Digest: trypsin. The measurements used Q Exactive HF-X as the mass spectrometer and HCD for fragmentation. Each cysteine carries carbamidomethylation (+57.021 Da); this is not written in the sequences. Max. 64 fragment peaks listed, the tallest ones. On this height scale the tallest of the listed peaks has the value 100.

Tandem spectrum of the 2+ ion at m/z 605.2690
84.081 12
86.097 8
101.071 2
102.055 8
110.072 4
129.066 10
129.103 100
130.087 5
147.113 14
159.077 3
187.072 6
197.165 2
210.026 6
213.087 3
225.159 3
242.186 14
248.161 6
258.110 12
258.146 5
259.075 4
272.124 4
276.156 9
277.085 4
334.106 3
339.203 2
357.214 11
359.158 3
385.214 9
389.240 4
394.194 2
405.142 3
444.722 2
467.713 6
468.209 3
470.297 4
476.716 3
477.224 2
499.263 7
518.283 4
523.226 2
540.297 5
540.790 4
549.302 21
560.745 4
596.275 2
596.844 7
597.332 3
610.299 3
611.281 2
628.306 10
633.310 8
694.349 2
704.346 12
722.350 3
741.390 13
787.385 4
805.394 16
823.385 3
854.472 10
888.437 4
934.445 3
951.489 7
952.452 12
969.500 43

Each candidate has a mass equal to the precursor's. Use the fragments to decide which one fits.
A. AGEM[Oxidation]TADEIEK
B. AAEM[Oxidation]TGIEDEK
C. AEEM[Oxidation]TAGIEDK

It is A, AGEM[Oxidation]TADEIEK. For the b and y ions, the match counts are 11 for A, 4 for B and 1 for C.

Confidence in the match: firm, 99%
Peak annotations:
y(1)-H2O: 129.103
y(7): 805.394
y(1): 147.113
b(3): 258.110
immonium K-NH3: 84.081
y(6): 704.346
b(2): 129.066
y(2): 276.156
immonium L/I: 86.097
immonium E: 102.055
y(5): 633.310
y(8)-H2O++: 467.713
y(2)-H2O: 258.146
y(1)-NH3: 130.087
y(3): 389.240
y(7)-H2O: 787.385
y(4): 518.283
y(8)-CH4SO: 888.437
y(10)-H2O++: 560.745
b(4): 405.142
int. GEM[Oxidation]: 334.106
y(8)-NH3++: 468.209
y(8)++: 476.716
y(7)-H2O++: 394.194
y(8)-CH4SO++: 444.722
a(2): 101.071